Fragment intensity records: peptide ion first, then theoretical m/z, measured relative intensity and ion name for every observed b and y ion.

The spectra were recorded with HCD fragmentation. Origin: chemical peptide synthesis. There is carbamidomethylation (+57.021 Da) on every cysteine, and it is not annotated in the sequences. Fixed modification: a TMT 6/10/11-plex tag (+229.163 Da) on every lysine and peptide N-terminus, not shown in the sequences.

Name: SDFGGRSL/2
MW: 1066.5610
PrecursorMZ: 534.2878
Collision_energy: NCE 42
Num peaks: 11
132.102 17 y1
219.134 23 y2
317.202 7 b1
425.224 23 b6(2+)
432.229 79 b2
468.740 8 b7(2+)
489.278 5 y5
579.298 22 b3
636.346 100 y6
693.341 28 b5
751.373 8 y7

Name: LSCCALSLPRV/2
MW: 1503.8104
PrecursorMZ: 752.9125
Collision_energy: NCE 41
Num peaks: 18
274.187 5 y2
343.254 71 b1
371.240 62 y3
430.286 31 b2
484.324 21 y4
571.356 14 y5
590.317 25 b3
684.440 12 y6
694.373 18 b10(2+)
750.348 56 b4
755.477 21 y7
821.385 100 b5
915.508 14 y8
934.469 52 b6
1021.501 63 b7
1075.539 11 y9
1134.585 12 b8
1162.571 44 y10

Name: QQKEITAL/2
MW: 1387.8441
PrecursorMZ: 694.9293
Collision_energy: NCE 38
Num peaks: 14
132.102 2 y1
203.139 3 y2
304.187 1 y3
358.229 23 b1
486.287 13 b2
486.798 100 b4(2+)
543.340 60 b5(2+)
593.863 69 b6(2+)
629.382 30 b7(2+)
843.545 1 b3
903.571 6 y6
972.588 4 b4
1031.630 8 y7
1085.672 2 b5

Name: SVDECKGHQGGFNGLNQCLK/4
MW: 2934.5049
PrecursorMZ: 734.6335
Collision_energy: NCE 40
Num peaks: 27
317.202 9 b1
376.276 100 y1
416.271 5 b2
457.908 12 b8(3+)
489.360 55 y2
500.594 17 b9(3+)
519.601 9 b10(3+)
531.298 31 b3
538.608 19 b11(3+)
587.631 3 b12(3+)
589.318 14 b6(2+)
617.829 28 b7(2+)
625.646 3 b13(3+)
649.390 45 y3
660.340 7 b4
686.358 39 b8(2+)
750.387 19 b9(2+)
777.449 14 y4
778.898 10 b10(2+)
807.409 14 b11(2+)
820.371 3 b5
880.943 7 b12(2+)
891.492 12 y5
937.965 2 b13(2+)
966.475 4 b14(2+)
1023.017 9 b15(2+)
1061.598 5 y7

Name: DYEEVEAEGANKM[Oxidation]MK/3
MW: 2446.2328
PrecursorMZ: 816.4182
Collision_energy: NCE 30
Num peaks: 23
345.197 100 b1
376.276 64 y1
506.308 10 y4(2+)
507.316 24 y2
508.260 30 b2
563.330 10 y5(2+)
627.359 27 y7(2+)
637.303 46 b3
654.352 9 y3
727.399 23 y9(2+)
766.346 64 b4
791.920 14 y10(2+)
841.455 13 y11(2+)
865.414 40 b5
897.452 35 b12(2+)
905.976 12 y12(2+)
970.497 12 y13(2+)
994.457 44 b6
1052.029 17 y14(2+)
1065.494 25 b7
1194.536 28 b8
1251.558 11 b9
1322.595 8 b10

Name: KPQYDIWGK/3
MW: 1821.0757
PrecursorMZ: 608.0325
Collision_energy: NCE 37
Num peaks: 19
294.218 13 b1(2+)
342.744 1 b2(2+)
376.276 7 y1
406.773 11 b3(2+)
433.297 34 y2
488.305 4 b4(2+)
545.818 100 b5(2+)
587.428 18 b1
619.377 36 y3
695.400 4 b7(2+)
723.911 1 b8(2+)
732.461 22 y4
812.539 2 b3
847.488 9 y5
975.603 1 b4
1010.551 7 y6
1090.630 10 b5
1203.714 3 b6
1235.662 18 y8

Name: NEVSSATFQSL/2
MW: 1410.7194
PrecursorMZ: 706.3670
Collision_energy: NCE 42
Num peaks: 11
132.102 25 y1
219.134 22 y2
344.213 25 b1
347.193 3 y3
473.256 100 b2
572.324 70 b3
659.356 60 b4
746.388 71 b5
817.425 65 b6
918.473 41 b7
1065.541 3 b8

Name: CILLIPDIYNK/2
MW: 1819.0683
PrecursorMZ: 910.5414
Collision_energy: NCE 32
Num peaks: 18
376.276 11 y1
390.201 24 b1
490.319 11 y2
503.285 25 b2
616.369 42 b3
653.382 11 y3
729.453 72 b4
766.466 23 y4
842.537 66 b5
881.493 3 y5
978.546 100 y6
1054.617 8 b7
1091.630 20 y7
1167.701 2 b8
1204.714 12 y8
1317.798 10 y9
1330.764 1 b9
1430.882 4 y10

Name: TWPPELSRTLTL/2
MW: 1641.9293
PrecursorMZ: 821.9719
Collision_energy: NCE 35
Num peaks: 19
233.150 3 y2
331.218 60 b1
517.297 58 b2
563.827 14 y10(2+)
598.835 7 b8(2+)
603.382 2 y5
614.350 3 b3
649.359 3 b9(2+)
690.414 5 y6
705.901 7 b10(2+)
756.425 7 b11(2+)
803.499 15 y7
840.445 12 b5
932.541 2 y8
953.529 6 b6
1029.594 23 y9
1040.561 3 b7
1126.647 100 y10
1312.726 24 y11

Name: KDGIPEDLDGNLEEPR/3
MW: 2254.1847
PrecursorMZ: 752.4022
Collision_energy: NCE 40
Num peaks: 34
175.119 22 y1
272.172 100 y2
294.218 5 b1(2+)
351.731 83 b2(2+)
380.242 74 b3(2+)
401.214 12 y3
436.784 28 b4(2+)
485.310 4 b5(2+)
530.257 6 y4
549.832 12 b6(2+)
587.428 6 b1
607.345 45 b7(2+)
643.341 7 y5
663.887 4 b8(2+)
692.323 1 y12(2+)
702.455 20 b2
721.401 15 b9(2+)
749.911 9 b10(2+)
757.384 4 y6
759.477 30 b3
806.933 13 b11(2+)
814.405 69 y7
863.475 2 b12(2+)
872.561 19 b4
927.996 1 b13(2+)
929.432 19 y8
1041.044 2 b15(2+)
1042.516 28 y9
1098.656 1 b6
1157.543 16 y10
1213.683 4 b7
1286.586 9 y11
1383.639 25 y12
1553.744 6 y14